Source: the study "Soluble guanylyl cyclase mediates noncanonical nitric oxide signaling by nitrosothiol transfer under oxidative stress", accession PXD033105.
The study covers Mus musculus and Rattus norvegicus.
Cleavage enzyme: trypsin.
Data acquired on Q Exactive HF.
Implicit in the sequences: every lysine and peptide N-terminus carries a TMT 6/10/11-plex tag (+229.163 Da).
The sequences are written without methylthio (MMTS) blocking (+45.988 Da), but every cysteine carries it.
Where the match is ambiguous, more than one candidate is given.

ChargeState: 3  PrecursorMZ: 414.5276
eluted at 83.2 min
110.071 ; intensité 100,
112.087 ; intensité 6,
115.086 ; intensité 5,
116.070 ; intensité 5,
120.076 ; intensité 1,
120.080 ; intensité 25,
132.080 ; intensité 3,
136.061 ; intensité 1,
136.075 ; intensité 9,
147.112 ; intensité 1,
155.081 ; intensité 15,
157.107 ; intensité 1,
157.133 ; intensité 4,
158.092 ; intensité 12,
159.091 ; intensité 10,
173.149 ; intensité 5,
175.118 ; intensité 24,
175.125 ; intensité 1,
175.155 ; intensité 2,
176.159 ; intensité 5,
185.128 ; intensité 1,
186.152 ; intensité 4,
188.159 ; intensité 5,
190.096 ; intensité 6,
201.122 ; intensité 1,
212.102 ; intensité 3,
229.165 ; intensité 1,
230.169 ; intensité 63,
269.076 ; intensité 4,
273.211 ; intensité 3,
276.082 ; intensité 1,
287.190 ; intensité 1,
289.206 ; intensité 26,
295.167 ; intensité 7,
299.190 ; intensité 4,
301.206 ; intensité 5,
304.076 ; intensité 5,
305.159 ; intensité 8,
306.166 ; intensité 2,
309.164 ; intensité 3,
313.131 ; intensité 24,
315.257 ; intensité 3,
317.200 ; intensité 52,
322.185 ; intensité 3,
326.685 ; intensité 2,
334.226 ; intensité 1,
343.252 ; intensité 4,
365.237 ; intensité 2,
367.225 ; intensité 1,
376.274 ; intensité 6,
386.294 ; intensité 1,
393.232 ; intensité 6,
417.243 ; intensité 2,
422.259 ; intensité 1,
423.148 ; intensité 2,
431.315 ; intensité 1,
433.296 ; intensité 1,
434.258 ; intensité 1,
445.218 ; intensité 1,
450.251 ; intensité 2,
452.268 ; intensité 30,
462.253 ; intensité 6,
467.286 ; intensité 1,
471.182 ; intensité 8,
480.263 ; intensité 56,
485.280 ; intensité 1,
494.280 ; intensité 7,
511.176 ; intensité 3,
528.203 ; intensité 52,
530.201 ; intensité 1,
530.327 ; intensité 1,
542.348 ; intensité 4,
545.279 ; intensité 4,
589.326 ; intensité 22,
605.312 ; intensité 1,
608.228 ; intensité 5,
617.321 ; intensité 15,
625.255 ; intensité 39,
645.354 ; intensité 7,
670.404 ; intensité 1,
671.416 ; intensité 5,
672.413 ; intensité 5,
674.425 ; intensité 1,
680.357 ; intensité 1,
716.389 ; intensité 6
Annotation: 175.12 = y(1) +R, 322.19 = y(2) +F, 471.18 = y(3) +C, 528.20 = y(4) +G, 625.26 = y(5) +P, 313.13 = y(5)^2, 317.20 = b(1) +S, 480.26 = b(2) +Y, 617.32 = b(3) +H, 309.16 = b(3)^2, 157.11 = y(1)-18, 158.09 = y(1)-17, 305.16 = y(2)-17, 511.18 = y(4)-17, 608.23 = y(5)-17, 462.25 = b(2)-18, 289.21 = a(1), 452.27 = a(2), 589.33 = a(3), 155.08 = int(PG), 304.08 = int(PGC), 110.07 = imm H, 112.09 = imm R-17, 120.08 = imm F, 136.08 = imm Y, 230.17 = whole tag
Best hit: SYHPGCFR (secure)
Modifications: only the fixed ones
Monoisotopic mass: 1240.5684 Da
Error: -6.0 ppm
Bond coverage: 7 of 7
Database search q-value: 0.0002
Observed mass: 1240.561 Da